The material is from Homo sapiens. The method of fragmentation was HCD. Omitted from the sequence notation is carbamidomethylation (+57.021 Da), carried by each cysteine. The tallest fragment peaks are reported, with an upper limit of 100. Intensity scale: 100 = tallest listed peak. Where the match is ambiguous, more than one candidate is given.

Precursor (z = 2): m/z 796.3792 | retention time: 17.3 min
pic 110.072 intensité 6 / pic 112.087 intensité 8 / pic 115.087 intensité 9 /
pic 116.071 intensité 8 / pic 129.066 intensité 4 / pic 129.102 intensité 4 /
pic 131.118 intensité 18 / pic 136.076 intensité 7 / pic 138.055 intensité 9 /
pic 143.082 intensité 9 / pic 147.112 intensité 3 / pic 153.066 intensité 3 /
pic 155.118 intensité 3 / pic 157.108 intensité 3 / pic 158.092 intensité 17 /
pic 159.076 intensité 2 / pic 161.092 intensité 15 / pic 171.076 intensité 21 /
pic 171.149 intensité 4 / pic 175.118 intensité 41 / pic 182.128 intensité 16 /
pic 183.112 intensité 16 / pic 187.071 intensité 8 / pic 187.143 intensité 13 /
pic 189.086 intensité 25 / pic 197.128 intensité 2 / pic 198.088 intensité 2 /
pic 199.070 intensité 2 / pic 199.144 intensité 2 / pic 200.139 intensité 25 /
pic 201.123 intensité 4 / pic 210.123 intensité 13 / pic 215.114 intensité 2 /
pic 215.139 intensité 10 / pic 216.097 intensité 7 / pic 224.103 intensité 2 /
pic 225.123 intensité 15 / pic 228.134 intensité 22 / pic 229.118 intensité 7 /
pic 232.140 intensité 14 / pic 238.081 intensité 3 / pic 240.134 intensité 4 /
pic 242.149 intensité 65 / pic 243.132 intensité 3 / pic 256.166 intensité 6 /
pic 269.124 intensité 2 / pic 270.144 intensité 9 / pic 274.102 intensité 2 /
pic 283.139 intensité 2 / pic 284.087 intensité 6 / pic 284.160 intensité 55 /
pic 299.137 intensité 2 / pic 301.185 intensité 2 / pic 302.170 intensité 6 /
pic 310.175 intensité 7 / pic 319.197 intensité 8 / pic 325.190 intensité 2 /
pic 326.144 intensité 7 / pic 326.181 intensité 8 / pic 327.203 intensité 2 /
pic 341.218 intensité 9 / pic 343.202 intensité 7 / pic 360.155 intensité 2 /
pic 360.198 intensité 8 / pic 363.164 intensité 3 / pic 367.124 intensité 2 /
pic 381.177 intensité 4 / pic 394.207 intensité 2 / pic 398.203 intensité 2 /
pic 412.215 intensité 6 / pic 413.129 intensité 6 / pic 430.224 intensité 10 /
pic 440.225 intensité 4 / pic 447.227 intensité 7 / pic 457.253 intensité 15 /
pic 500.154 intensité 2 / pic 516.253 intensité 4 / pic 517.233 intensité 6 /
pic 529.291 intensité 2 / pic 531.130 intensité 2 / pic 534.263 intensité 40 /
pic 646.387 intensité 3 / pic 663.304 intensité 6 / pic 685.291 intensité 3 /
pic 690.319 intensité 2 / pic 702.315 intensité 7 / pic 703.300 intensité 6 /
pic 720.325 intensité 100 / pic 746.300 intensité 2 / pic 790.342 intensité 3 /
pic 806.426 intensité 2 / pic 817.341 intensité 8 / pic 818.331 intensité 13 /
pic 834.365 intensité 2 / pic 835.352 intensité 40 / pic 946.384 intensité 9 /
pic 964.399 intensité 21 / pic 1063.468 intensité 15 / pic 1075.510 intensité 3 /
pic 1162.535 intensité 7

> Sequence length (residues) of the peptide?
Length: 15 residues.

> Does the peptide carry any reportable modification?
The answer is yes: deamidation on N8.

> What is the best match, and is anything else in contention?
- STIQVVEN(deam)GESSQGR, probability 99%

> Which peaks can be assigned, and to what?
m/z 720.325: y7
m/z 242.149: internal IQ
m/z 284.160: b3-H2O
m/z 175.118: y1
m/z 534.263: y5
m/z 835.352: y8
m/z 200.139: internal QV-CO
m/z 189.086: b2
m/z 228.134: internal QV
m/z 964.399: y9
m/z 171.076: b2-H2O
m/z 158.092: y1-NH3
m/z 161.092: a2
m/z 1063.468: y10
m/z 232.140: y2
m/z 818.331: y8-NH3
m/z 187.143: internal TI-CO
m/z 430.224: b4
m/z 215.139: internal TI
m/z 946.384: y9-H2O
m/z 341.218: internal IQV
m/z 360.198: y3
m/z 187.071: internal GE
m/z 817.341: y8-H2O
m/z 112.087: imm R-NH3
m/z 229.118: internal VE
m/z 216.097: internal SQ
m/z 1162.535: y11
m/z 447.227: y4
m/z 702.315: y7-H2O
m/z 412.215: b4-H2O
m/z 302.170: b3
m/z 703.300: y7-NH3
m/z 517.233: y5-NH3
m/z 663.304: y6
m/z 171.149: internal VV-CO
m/z 201.123: internal VE-CO
m/z 516.253: y5-H2O
m/z 157.108: y1-H2O
m/z 199.144: internal VV
m/z 197.128: internal TI-H2O
m/z 274.102: internal GES
m/z 327.203: internal QVV
m/z 159.076: internal GE-CO
m/z 215.114: y2-NH3
m/z 198.088: internal SQ-H2O
m/z 529.291: b5

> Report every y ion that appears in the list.
y1, y2, y3, y4, y5, y6, y7, y8, y9, y10 and y11.

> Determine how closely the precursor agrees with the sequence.
Theory gives m/z 796.3815; the error is then -2.9 ppm.

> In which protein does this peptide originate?
Uromodulin (UMOD, P07911), residues 533 to 547.